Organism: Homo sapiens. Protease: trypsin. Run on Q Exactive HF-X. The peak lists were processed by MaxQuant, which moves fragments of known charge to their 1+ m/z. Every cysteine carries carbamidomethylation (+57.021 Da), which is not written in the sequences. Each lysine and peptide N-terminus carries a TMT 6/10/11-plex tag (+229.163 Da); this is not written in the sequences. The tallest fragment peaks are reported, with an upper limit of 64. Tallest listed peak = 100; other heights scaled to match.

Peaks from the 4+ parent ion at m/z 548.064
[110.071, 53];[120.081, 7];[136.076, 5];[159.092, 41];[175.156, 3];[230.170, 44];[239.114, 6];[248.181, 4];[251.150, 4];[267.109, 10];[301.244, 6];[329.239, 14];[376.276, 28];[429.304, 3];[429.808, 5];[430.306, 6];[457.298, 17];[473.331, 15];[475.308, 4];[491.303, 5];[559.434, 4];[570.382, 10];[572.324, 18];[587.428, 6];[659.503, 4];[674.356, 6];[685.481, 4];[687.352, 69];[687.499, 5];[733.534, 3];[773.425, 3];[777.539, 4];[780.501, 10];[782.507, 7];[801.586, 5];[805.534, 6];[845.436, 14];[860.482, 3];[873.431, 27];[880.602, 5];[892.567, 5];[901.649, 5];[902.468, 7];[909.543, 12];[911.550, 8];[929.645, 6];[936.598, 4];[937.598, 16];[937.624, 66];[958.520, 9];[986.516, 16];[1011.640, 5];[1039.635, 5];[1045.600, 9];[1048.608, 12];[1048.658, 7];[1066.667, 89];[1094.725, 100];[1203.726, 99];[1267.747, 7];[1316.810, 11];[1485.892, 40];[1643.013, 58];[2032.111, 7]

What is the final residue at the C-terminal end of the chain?
Lysine [K].

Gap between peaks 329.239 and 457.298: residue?
A residue mass of 128.059, that of glutamine (Q), matches the observed gap of 128.059.

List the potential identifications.
VQN[Deamidated]DWLHEGFKK (confidence 0.99)

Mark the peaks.
| m/z | ion |
|---|---|
| 110.071 | imm. H |
| 120.081 | imm. F |
| 159.092 | imm. W |
| 230.170 | whole tag |
| 239.114 | int(HE-28) |
| 251.150 | int(LH) |
| 267.109 | int(HE) |
| 301.244 | a1 |
| 329.239 | b1 |
| 376.276 | y1 |
| 429.304 | a2 |
| 457.298 | b2 |
| 572.324 | b3 |
| 687.352 | b4 |
| 733.534 | y2 |
| 845.436 | a5 |
| 873.431 | b5 |
| 880.602 | y3 |
| 937.624 | y4 |
| 958.520 | a6 |
| 986.516 | b6 |
| 1048.658 | y5-18 |
| 1066.667 | y5 |
| 1203.726 | y6 |
| 1316.810 | y7 |

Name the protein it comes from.
Guanylate-binding protein 6 (GBP6, Q6ZN66), residues 555 to 566.